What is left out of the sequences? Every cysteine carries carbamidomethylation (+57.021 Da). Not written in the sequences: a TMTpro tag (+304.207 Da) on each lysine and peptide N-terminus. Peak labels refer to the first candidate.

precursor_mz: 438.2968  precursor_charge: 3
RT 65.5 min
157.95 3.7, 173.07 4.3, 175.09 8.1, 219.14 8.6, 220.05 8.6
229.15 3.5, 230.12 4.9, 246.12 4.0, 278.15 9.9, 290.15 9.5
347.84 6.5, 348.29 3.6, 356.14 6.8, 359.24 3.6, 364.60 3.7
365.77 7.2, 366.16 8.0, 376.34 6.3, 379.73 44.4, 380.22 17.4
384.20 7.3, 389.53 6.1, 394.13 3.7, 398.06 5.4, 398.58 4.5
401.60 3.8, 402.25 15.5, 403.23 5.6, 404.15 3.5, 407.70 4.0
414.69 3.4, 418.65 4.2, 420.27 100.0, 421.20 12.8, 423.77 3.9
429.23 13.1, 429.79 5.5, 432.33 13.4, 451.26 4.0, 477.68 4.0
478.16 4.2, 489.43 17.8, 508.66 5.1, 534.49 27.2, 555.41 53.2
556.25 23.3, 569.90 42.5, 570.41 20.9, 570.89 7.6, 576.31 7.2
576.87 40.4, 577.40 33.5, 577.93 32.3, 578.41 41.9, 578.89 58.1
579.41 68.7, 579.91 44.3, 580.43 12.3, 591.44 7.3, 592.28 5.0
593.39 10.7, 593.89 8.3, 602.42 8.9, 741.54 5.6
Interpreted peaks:
mz,ion
175.09,y1
246.12,y2
359.24,y3
555.41,y5
278.15,y5(2+)
376.34,b1
489.43,b2
602.42,b3
379.73,b4(2+)
534.49,b7(2+)
569.90,b8(2+)
348.29,a1
432.33,precursor-18(3+)
556.25,y5 iso1
Plausible peptides:
  ALLRPVIAR - highly likely, 95%
Molecular formula: C54[13C]7H110N16[15N]2O13; Monoisotopic mass: 1311.8675 Da; Matched intensity: 27%; Bond coverage: 7 of 8; Order not shown by the fragments: P5-V6

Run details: Taxonomy: Streptomyces formicae. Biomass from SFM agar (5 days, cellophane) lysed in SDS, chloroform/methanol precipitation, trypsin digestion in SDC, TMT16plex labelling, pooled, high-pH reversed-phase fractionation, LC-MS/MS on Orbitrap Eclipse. The sample: material: whole-cell biomass; medium: SFM agar; time: 5 days growth. The protein sample was treated with trypsin for digestion. Fragment spectra were generated by CID and measured on Orbitrap Eclipse. Fragment masses are of low resolution, good to about 0.5 m/z.